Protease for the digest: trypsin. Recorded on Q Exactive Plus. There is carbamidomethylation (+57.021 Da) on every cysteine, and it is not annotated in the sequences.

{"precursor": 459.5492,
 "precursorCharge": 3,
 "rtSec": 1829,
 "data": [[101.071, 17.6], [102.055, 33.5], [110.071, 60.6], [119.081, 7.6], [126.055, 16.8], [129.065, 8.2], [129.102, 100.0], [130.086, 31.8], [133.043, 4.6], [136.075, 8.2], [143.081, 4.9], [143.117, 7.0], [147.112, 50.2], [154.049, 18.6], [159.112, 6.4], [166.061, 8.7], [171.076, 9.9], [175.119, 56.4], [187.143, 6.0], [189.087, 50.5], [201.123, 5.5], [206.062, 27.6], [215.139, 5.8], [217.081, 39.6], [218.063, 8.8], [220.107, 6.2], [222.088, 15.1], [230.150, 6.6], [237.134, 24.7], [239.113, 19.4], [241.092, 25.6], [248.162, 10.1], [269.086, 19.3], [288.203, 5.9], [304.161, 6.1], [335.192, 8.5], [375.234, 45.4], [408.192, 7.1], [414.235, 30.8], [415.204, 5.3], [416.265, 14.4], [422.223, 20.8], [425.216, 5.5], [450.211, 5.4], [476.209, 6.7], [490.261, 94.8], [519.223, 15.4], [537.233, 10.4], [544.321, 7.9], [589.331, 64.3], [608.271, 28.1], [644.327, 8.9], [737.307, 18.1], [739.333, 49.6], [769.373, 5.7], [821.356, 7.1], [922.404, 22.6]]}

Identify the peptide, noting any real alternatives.
- KLDGPEEAECTK, firm

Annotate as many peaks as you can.
102.055 immonium E, 129.102 y1-H2O, 130.086 y1-NH3, 133.043 immonium C(cam), 147.112 y1, 230.150 y2-H2O, 248.162 y2, 408.192 y3, 414.235 b4, 519.223 y4-H2O, 537.233 y4, 608.271 y5, 737.307 y6, 769.373 b7

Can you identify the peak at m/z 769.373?
m/z 769.373 = b7; the first 7 residues (KLDGPEE), charge 1+.

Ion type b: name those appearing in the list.
b4 and b7.